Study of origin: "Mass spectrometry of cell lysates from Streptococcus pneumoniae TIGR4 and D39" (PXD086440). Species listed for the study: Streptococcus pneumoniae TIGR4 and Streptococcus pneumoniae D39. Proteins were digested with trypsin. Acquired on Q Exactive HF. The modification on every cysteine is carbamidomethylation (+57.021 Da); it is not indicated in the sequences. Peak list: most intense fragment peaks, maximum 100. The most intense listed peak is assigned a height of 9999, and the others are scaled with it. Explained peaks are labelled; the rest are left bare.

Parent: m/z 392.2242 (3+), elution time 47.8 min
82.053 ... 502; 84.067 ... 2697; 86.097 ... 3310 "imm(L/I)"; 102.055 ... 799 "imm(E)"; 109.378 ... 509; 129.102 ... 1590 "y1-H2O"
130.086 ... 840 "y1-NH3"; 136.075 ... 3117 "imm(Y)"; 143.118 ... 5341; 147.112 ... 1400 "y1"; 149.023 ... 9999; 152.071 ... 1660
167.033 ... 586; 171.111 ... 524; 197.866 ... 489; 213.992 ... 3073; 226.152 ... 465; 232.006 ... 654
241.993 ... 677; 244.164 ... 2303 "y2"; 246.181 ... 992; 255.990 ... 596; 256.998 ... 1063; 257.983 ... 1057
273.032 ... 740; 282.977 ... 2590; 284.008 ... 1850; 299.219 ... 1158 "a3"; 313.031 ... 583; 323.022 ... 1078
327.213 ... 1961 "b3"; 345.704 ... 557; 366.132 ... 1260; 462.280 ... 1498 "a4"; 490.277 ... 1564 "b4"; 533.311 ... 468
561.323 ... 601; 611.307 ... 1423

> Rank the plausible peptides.
RVAYAEQLPK (near certain)

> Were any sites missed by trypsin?
1 skipped, after R1.

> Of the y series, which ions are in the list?
y1 and y2.

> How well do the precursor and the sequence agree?
The error is +0.1 ppm, given a calculated m/z of 392.2241.